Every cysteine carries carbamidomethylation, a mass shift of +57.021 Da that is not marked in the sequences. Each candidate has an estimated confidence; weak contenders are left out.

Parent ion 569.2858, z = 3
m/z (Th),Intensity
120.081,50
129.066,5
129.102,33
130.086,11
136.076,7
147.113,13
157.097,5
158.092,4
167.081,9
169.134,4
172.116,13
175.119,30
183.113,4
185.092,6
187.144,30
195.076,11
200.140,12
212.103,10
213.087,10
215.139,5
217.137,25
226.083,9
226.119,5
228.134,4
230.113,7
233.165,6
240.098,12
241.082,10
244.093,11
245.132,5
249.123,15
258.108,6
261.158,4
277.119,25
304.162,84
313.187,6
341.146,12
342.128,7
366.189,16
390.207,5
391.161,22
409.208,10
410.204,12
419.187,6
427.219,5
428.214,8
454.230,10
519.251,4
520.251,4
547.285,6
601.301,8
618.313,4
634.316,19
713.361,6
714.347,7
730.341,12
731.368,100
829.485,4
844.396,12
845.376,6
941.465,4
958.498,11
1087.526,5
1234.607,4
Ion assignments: 175.119 -> y1 +R, 304.162 -> y2 +E, 419.187 -> y3 +D, 547.285 -> y4 +K, 634.316 -> y5 +S, 731.368 -> y6 +P, 366.189 -> y6^2, 958.498 -> y8 +NL, 1234.607 -> y10 +FE, 258.108 -> b2 +QE, 158.092 -> y1-17, 713.361 -> y6-18, 714.347 -> y6-17, 941.465 -> y8-17, 240.098 -> b2-18, 241.082 -> b2-17, 341.146 -> b3-18, 342.128 -> b3-17, 454.230 -> b4-18, 601.301 -> b5-18, 730.341 -> b6-18, 845.376 -> b7-17, 230.113 -> a2, 157.097 -> int. PS-28, 167.081 -> int. PS-18, 185.092 -> int. PS, 187.144 -> int. TI-28, 200.140 -> int. NL-28, 215.139 -> int. TI, 226.083 -> int. EN-18, 228.134 -> int. NL, 233.165 -> int. IF-28, 244.093 -> int. EN, 249.123 -> int. FE-28, 261.158 -> int. IF, 277.119 -> int. FE, 313.187 -> int. PSK, 391.161 -> int. FEN, 428.214 -> int. PSKD, 120.081 -> immonium F
Leading candidate: QETIFENLPSKDER
P(correct): 99%
PTMs: none | Precursor mass error: +2.2 ppm | Share of listed intensity explained: 74% | Bond coverage: 9 of 13 | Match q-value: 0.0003 | Order not shown by the fragments: Q1-E2, T3-I4, F5-E6, N7-L8

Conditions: The proteins underwent trypsin digestion. Run on Q Exactive, fragmented with HCD.